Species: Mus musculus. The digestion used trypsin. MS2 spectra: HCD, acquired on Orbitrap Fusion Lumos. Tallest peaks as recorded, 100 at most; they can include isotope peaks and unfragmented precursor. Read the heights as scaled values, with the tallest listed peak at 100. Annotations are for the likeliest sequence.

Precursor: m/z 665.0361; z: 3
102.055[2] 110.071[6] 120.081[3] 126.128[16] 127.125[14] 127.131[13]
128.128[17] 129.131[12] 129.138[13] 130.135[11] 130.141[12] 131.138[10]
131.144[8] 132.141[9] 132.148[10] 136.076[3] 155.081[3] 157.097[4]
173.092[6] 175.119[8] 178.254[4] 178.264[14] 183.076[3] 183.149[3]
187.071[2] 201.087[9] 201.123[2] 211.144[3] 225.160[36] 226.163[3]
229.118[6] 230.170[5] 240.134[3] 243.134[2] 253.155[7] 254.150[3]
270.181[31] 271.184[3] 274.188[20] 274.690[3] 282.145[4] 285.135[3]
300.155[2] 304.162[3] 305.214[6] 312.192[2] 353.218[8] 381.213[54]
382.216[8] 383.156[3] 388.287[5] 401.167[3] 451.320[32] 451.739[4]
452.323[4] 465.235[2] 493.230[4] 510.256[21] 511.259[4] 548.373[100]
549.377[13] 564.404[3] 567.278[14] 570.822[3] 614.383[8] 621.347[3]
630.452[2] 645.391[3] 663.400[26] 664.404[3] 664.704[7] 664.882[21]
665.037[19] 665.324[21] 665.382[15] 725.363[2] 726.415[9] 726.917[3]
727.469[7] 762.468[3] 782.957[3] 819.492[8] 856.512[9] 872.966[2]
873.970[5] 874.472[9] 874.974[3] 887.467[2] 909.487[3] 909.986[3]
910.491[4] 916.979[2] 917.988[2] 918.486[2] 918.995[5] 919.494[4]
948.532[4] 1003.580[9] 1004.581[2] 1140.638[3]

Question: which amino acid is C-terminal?
Lysine (K).

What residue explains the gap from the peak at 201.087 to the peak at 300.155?
The peaks are 99.068 apart, matching valine (V) with residue mass 99.068.

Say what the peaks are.
451.32 [y1], 614.38 [y2], 727.47 [y3], 856.51 [y4], 1003.58 [y5], 1140.64 [y6], 570.82 [y6++], 621.35 [y7++], 726.42 [y9++], 782.96 [y10++], 201.09 [b2], 300.16 [b3], 183.08 [b2-H2O], 282.15 [b3-H2O], 102.06 [a1], 173.09 [a2], 665.04 [parent+++], 110.07 [immonium H], 120.08 [immonium F], 136.08 [immonium Y], 305.21 [whole tag], 126.13 [reporter ion], 127.13 [reporter ion], 127.13 [reporter ion], 128.13 [reporter ion], 129.13 [reporter ion], 129.14 [reporter ion], 130.14 [reporter ion], 130.14 [reporter ion], 131.14 [reporter ion], 131.14 [reporter ion], 132.14 [reporter ion], 132.15 [reporter ion], 452.32 [y1 M+1], 726.92 [y9++ M+1], 1004.58 [y5 M+1]

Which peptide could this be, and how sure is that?
1. EAVELPLTHFELYK[TMTpro] [99%]